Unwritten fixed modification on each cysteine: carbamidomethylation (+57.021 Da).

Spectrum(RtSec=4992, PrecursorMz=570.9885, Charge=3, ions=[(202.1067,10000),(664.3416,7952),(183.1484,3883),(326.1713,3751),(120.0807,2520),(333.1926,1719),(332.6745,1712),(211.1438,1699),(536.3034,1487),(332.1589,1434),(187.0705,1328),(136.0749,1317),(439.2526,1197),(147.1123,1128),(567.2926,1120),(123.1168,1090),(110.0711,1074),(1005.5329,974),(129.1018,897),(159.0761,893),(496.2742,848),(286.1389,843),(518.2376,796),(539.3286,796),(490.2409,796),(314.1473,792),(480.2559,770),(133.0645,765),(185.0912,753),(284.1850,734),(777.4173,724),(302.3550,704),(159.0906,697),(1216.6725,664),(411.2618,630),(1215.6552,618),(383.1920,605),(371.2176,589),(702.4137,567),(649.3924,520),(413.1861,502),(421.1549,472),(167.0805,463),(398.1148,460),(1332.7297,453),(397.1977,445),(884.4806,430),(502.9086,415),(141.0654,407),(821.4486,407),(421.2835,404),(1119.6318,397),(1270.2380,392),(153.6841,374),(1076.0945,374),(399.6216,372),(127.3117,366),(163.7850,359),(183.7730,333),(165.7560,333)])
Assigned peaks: y1 +K (147.1123); y2 +W (333.1926); y3 +F (480.2559); y4 +S (567.2926); y5 +P (664.3416); y5²⁺ (332.6745); y6 +L (777.4173); y8 +DL (1005.5329); y10 +PL (1215.6552); b2 +AD (187.0705); b3 +V (286.1389); b4 +P (383.1920); b5 +L (496.2742); b8 +PLD (821.4486); y1-H2O (129.1018); a2 (159.0761); internal PSF-H2O (314.1473); internal PLD (326.1713); internal PSF (332.1589); internal LLPS (411.2618); internal PLPL (421.2835); internal LPLD (439.2526); internal PSFW (518.2376); internal PLPLD (536.3034); internal PLPLDL (649.3924); imm. F (120.0807); imm. W (159.0906); y10+i (1216.6725)
Interpretation: ADVPLPLDLLPSFWK (99%)
Error: +2.6 ppm; Precursor neutral mass: 1709.944 Da

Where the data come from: Species in the dataset: Mus musculus and Rattus norvegicus. The study characterises the subunit composition and interactomes of native TRPC channel complexes in rodent brain by affinity purification of solubilised plasma membrane fractions with TRPC isoform-specific antibodies, followed by LC-MS/MS. Purifications from rat and mouse brain use different detergents, and purifications from TRPC knockout mouse brains serve as specificity controls. Sample details: material: brain plasma membrane-enriched fraction; genotype: TRPC1 knockout; treatment: affinity purification with anti-TRPC1 antibodies (1A+1B); extract: solubilised in ComplexioLyte CL-91. Cleavage enzyme: trypsin.